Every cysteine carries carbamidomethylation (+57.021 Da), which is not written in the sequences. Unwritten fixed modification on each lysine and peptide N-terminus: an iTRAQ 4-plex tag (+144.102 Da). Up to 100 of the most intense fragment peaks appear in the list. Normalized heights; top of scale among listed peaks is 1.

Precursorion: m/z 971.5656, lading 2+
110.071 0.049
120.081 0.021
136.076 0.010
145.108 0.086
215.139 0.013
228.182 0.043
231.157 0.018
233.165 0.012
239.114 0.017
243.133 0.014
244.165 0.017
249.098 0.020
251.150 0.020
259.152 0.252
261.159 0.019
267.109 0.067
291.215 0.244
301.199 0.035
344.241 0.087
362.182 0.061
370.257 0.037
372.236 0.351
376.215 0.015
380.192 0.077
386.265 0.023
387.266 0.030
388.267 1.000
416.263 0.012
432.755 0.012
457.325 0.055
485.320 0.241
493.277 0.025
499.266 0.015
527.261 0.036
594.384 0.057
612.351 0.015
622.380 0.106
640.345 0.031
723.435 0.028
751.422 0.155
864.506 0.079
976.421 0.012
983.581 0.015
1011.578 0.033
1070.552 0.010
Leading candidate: NIIHELFLTTLDPK
ID confidence: 0.99
Also possible: none close
Modified residues: only the fixed ones | Formula: C85[13C]6H148N20[15N]2O24 | Precursor mass error: -0.6 ppm | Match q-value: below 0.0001 | Taxon: Mus musculus | Order not fixed by the main ion series: L8-D12
Annotated peaks:
  291.215 y1
  388.267 y2
  259.152 b1
  372.236 b2
  485.320 b3
  622.380 b4
  751.422 b5
  864.506 b6
  1011.578 b7
  370.257 y2-H2O
  231.157 a1
  344.241 a2
  457.325 a3
  594.384 a4
  983.581 a7
  215.139 LT internal
  233.165 LF-CO internal
  239.114 HE-CO internal
  243.133 EL internal
  249.098 HE-H2O internal
  251.150 IH internal
  261.159 LF internal
  267.109 HE internal
  362.182 IHE-H2O internal
  380.192 IHE internal
  493.277 IIHE internal
  527.261 HELF internal
  110.071 Imm-H
  120.081 Imm-F
  145.108 whole tag

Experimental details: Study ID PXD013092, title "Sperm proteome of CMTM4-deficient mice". The sample was prepared from Mus musculus. Sample details: material: sperm; itraq mix: Cmtm4 knockout and wild type. The protein sample was treated with trypsin for digestion. Acquisition was done on Q Exactive.